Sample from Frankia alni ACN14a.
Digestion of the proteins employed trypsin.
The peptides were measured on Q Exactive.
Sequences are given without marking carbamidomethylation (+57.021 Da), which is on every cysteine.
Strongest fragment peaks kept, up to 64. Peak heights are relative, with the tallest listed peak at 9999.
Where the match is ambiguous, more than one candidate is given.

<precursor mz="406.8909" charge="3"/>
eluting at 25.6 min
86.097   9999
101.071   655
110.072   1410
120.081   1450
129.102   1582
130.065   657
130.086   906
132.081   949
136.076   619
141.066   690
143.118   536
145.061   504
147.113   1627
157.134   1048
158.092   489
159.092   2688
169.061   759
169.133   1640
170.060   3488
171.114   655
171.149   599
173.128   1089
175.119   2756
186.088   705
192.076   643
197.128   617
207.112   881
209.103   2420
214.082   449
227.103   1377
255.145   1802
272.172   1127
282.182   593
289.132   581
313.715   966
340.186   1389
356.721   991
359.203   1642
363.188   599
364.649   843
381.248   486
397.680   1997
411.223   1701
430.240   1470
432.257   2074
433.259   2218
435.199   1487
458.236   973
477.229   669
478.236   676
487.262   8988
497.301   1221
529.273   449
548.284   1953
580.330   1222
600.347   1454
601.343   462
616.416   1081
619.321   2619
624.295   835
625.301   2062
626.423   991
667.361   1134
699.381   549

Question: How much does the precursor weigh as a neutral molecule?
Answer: That works out to 1217.651 Da: (m/z − 1.00728) × 3.

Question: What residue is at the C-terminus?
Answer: Residue: arginine (R).

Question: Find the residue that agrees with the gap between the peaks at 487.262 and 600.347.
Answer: The match is leucine or isoleucine (L/I): gap 113.085, residue mass 113.084.

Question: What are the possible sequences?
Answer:
  AHPEIALGASPR - confident

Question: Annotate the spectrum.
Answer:
* 86.097 = immonium L/I
* 110.072 = immonium H
* 143.118 = int LG-CO
* 158.092 = y(1)-NH3
* 171.114 = int LG
* 175.119 = y(1)
* 207.112 = y(4)-NH3^2
* 209.103 = b(2)
* 227.103 = int PE
* 255.145 = y(2)-NH3
* 272.172 = y(2)
* 340.186 = int PEI
* 359.203 = y(3)
* 411.223 = int PEIA
* 430.240 = y(4)
* 435.199 = b(4)
* 487.262 = y(5)
* 548.284 = b(5)
* 600.347 = y(6)
* 619.321 = b(6)